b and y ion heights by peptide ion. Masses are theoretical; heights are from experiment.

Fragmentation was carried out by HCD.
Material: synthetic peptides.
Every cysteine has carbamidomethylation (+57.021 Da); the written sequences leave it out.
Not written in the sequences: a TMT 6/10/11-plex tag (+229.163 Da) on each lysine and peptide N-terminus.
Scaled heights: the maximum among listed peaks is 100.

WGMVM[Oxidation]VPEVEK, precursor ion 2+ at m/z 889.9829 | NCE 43
(376.276,88) y1|(416.250,57) b1|(473.271,86) b2|(505.318,42) y2|
(604.311,100) b3|(604.387,18) y3|(703.380,76) b4|(733.429,6) y4|
(830.482,91) y5|(850.415,10) b5|(929.551,8) y6|(949.484,2) b6

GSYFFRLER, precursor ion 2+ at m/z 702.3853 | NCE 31
(175.119,100) y1|(287.192,5) b1|(304.162,4) y2|(374.224,5) b2|
(417.246,10) y3|(494.266,12) b6 2+|(515.777,1) y7 2+|(537.287,7) b3|
(550.808,6) b7 2+|(573.347,4) y4|(615.329,85) b8 2+|(684.355,23) b4|
(720.415,2) y5|(831.424,8) b5|(867.484,5) y6|(987.525,9) b6|
(1100.609,5) b7|(1117.579,5) y8|(1229.652,82) b8

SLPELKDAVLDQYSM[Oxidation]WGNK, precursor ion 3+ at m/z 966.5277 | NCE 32
(317.202,33) b1|(376.276,33) y1|(430.286,53) b2|(490.319,20) y2|
(547.340,53) y3|(563.865,13) b6 2+|(621.379,100) b7 2+|(656.382,20) b4|
(656.897,33) b8 2+|(706.432,60) b9 2+|(733.419,40) y4|(762.974,27) b10 2+|
(820.487,100) b11 2+|(880.455,13) y5|(884.516,40) b12 2+|(1009.564,13) b14 2+|
(1130.550,7) y7|(1258.609,7) y8|(1373.636,7) y9

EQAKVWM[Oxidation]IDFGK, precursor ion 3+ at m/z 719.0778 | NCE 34
(359.213,28) b1|(376.276,20) y1|(433.297,43) y2|(458.287,53) b4 2+|
(487.271,15) b2|(507.821,81) b5 2+|(558.308,9) b3|(580.366,100) y3|
(600.861,77) b6 2+|(674.378,48) b7 2+|(695.393,59) y4|(730.920,10) b8 2+|
(788.434,29) b9 2+|(799.462,3) y9 2+|(808.477,32) y5|(834.981,3) y10 2+|
(861.968,4) b10 2+|(899.010,5) y11 2+|(915.566,6) b4|(955.512,5) y6|
(1014.635,8) b5|(1141.591,4) y7|(1200.714,2) b6|(1240.660,3) y8

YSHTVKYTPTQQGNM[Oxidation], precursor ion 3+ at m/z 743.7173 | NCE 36
(166.053,46) y1|(280.096,19) y2|(309.166,10) b3 2+|(337.118,8) y3|
(359.690,9) b4 2+|(393.234,13) b1|(409.224,2) b5 2+|(465.176,5) y4|
(480.266,18) b2|(587.853,51) b6 2+|(593.235,2) y5|(617.324,13) b3|
(669.385,57) b7 2+|(694.282,1) y6|(718.372,9) b4|(719.908,100) b8 2+|
(768.435,2) b9 2+|(791.335,4) y7|(817.441,6) b5|(818.959,23) b10 2+|
(882.988,24) b11 2+|(947.017,10) b12 2+|(975.528,7) b13 2+|(1032.549,4) b14 2+|
(1174.698,2) b6|(1337.762,2) b7|(1438.809,2) b8

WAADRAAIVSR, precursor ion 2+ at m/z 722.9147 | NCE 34
(175.119,100) y1|(262.151,14) y2|(361.219,10) y3|(386.743,24) y7 2+|
(415.230,7) b5 2+|(416.250,44) b1|(450.748,4) b6 2+|(474.303,7) y4|
(479.775,3) y9 2+|(486.267,18) b7 2+|(487.287,32) b2|(515.294,6) y10 2+|
(542.809,17) b8 2+|(545.341,11) y5|(558.324,19) b3|(592.343,12) b9 2+|
(616.378,53) y6|(635.859,14) b10 2+|(673.351,72) b4|(772.479,28) y7|
(829.452,7) b5|(900.489,4) b6|(958.543,3) y9|(971.526,7) b7|
(1029.580,4) y10|(1084.610,8) b8|(1183.678,6) b9

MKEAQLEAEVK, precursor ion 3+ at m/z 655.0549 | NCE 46
(359.738,13) b2 2+|(361.211,33) b1|(376.276,91) y1|(424.259,85) b3 2+|
(459.279,7) y6 2+|(459.778,56) b4 2+|(475.344,57) y2|(523.308,12) y7 2+|
(523.807,100) b5 2+|(580.349,31) b6 2+|(604.387,27) y3|(644.870,44) b7 2+|
(675.424,35) y4|(680.389,10) b8 2+|(718.469,14) b2|(744.910,6) b9 2+|
(804.466,22) y5|(847.511,23) b3|(917.551,13) y6|(918.548,21) b4|
(1045.609,3) y7|(1046.607,21) b5|(1116.646,5) y8|(1159.691,5) b6|
(1288.734,7) b7

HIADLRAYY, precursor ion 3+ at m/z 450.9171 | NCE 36
(182.081,9) y1|(184.118,11) b1 2+|(240.660,2) b2 2+|(276.179,2) b3 2+|
(333.692,6) b4 2+|(345.145,1) y2|(367.229,100) b1|(468.285,14) b6 2+|
(480.313,8) b2|(503.803,2) b7 2+|(551.350,3) b3|(572.283,5) y4|
(666.377,15) b4|(685.367,50) y5|(779.461,3) b5|(800.394,26) y6|
(871.431,20) y7|(984.515,3) y8

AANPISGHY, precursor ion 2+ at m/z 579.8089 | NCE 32
(182.081,6) y1|(301.207,5) b1|(319.140,44) y2|(372.244,8) b2|
(376.162,19) y3|(463.194,29) y4|(486.287,86) b3|(583.340,17) b4|
(673.330,10) y6|(696.424,57) b5|(783.456,47) b6|(840.478,100) b7|
(858.410,2) y8

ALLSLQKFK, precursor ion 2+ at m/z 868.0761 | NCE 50
(301.207,100) b1|(376.276,12) y1|(414.291,58) b2|(523.344,10) y2|
(527.375,30) b3|(614.407,26) b4|(727.492,4) b5|(855.550,3) b6|
(880.602,2) y3

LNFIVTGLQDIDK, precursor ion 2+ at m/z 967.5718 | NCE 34
(343.254,33) b1|(376.276,100) y1|(457.297,31) b2|(491.303,21) y2|
(604.366,79) b3|(717.450,57) b4|(719.414,13) y4|(816.518,42) b5|
(847.472,14) y5|(917.566,21) b6|(960.556,7) y6|(974.587,11) b7|
(1017.578,23) y7|(1087.671,9) b8|(1118.625,33) y8|(1215.730,4) b9|
(1217.694,28) y9|(1330.757,26) b10|(1443.841,2) b11|(1477.846,5) y11|
(1558.868,10) b12|(1591.889,7) y12

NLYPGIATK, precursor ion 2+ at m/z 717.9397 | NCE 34
(344.213,28) b1|(376.276,13) y1|(408.263,2) y6 2+|(457.297,52) b2|
(477.323,13) y2|(548.361,17) y3|(620.361,82) b3|(661.445,3) y4|
(774.435,5) b5|(815.519,100) y6|(887.519,6) b6|(958.556,4) b7|
(978.582,18) y7|(1059.604,3) b8|(1091.666,6) y8